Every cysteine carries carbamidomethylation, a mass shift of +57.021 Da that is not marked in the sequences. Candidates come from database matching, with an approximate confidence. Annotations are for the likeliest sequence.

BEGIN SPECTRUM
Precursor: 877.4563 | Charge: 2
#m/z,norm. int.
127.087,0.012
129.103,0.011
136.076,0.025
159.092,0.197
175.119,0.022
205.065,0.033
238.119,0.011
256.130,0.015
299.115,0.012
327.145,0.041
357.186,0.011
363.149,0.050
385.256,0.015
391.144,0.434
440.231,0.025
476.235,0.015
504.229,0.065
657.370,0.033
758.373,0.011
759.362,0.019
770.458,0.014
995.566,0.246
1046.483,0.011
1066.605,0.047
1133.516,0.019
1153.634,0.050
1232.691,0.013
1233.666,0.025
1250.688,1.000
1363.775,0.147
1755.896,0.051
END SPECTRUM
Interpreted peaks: 175.119 is y1 +R | 385.256 is y3 +PL | 657.370 is y6 +GTN | 770.458 is y7 +L | 995.566 is y9 +PQ | 1066.605 is y10 +A | 1153.634 is y11 +S | 1250.688 is y12 +P | 1363.775 is y13 +L | 205.065 is b2 +M(+15.99)G | 391.144 is b3 +W | 504.229 is b4 +L | 1233.666 is y12-NH3 | 327.145 is b3-CH4SO | 440.231 is b4-CH4SO | 363.149 is a3 | 476.235 is a4 | 238.119 is int. PSA-H2O | 256.130 is int. PSA | 159.092 is immonium W
Proposed peptides:
1) M(+15.99)GWLPSAPQLGTNPLR: 0.99
Modified residues: oxidation on M1
Molecular formula: C78H124N22O22S
Theoretical neutral mass: 1752.8981 Da
Intensity explained: 93%

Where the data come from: This sample is of Enterobacter cloacae origin. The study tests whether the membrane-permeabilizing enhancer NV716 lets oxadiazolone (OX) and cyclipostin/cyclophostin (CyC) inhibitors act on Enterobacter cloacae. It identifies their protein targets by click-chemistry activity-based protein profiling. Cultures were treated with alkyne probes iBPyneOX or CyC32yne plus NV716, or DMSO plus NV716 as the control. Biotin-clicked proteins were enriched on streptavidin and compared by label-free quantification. enzyme=trypsin. For these measurements the instrument was Q Exactive Plus. Charge deconvolution was applied to those fragments whose charge was readable.